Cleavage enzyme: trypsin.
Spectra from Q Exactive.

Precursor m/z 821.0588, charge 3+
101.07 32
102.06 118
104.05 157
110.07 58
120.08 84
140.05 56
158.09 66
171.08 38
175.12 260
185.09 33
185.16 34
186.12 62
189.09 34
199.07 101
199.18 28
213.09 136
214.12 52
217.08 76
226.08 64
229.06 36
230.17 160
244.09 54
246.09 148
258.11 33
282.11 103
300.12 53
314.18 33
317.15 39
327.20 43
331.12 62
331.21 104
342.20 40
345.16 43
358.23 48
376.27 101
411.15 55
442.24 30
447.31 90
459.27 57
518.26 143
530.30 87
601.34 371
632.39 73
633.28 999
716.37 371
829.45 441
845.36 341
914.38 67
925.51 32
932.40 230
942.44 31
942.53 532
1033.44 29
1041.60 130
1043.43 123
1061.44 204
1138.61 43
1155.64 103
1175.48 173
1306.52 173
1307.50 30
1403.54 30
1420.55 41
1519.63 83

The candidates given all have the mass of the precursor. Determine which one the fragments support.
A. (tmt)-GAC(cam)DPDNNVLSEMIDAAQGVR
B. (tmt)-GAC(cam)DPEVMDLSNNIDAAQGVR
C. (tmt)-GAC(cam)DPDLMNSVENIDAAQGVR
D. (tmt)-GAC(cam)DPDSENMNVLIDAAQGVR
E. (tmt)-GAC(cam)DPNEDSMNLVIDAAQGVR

Pick D, (tmt)-GAC(cam)DPDSENMNVLIDAAQGVR.

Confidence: confident
Fragment ions: 633.28: b4+, 942.53: y9+, 829.45: y8+, 601.34: y6+, 716.37: y7+, 845.36: b6+, 175.12: y1+, 932.40: b7+, 1061.44: b8+, 1306.52: b10+, 1175.48: b9+, 230.17: tag ion, 104.05: imm M, 246.09: NM internal, 518.26: b3+, 213.09: DP internal, 1041.60: y10+, 1043.43: b8-H2O+, 102.06: imm E, 331.21: y3+, 282.11: PDS-H2O internal, 1155.64: y11+, 199.07: SE-H2O internal, 530.30: y5+, 1519.63: b12+, 217.08: SE internal, 914.38: b7-H2O+, 158.09: y1-NH3+, 226.08: EN-H2O internal, 331.12: SEN internal, 186.12: NV-CO internal, 459.27: y4+, 244.09: EN internal, 300.12: PDS internal, 214.12: NV internal, 358.23: b2+, 1138.61: y11-NH3+, 327.20: NVL internal, 345.16: MNV internal, 1420.55: b11+, 342.20: LID internal, 189.09: SE-CO internal, 258.11: DAA internal, 185.09: DP-CO internal, 314.18: y3-NH3+, 925.51: y9-NH3+, 101.07: imm Q, 442.24: y4-NH3+, 1403.54: b11-NH3+, 1033.44: a8+